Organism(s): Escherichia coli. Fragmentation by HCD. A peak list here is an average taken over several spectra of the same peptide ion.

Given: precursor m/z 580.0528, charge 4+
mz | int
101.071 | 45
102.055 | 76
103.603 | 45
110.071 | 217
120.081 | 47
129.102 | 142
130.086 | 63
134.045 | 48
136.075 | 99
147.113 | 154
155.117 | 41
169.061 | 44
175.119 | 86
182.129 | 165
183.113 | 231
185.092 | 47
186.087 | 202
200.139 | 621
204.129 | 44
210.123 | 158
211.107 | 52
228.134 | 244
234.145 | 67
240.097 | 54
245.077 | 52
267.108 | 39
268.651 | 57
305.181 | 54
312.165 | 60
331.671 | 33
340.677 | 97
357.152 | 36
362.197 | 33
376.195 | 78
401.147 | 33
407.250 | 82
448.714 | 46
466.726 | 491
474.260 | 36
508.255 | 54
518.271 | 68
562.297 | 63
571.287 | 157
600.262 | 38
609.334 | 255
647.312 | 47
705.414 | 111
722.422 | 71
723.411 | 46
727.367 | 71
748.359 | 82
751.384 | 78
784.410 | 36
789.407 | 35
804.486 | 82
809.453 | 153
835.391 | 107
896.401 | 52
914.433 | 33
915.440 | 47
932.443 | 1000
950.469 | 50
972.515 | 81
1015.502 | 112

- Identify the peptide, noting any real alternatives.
  1. RLHESGALTTVHPENDAAIASK - 99%

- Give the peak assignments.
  [(102.055, "imm. E"), (110.071, "imm. H"), (129.102, "y1-18"), (130.086, "y1-17"), (147.113, "y1"), (204.129, "b3^2"), (234.145, "y2"), (268.651, "b4^2"), (305.181, "y3"), (312.165, "b5^2"), (331.671, "b6-18^2"), (340.677, "b6^2"), (376.195, "b7^2"), (407.250, "b3"), (474.260, "b9-18^2"), (508.255, "y10^2"), (727.367, "y14^2"), (751.384, "b7"), (789.407, "y8"), (950.469, "b18^2"), (1015.502, "y10")]

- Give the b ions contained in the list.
  b3, b4, b5, b6, b7 and b18.

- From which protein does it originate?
  D-phenylhydantoinase (hyuA, Q46806), residues 171 to 192.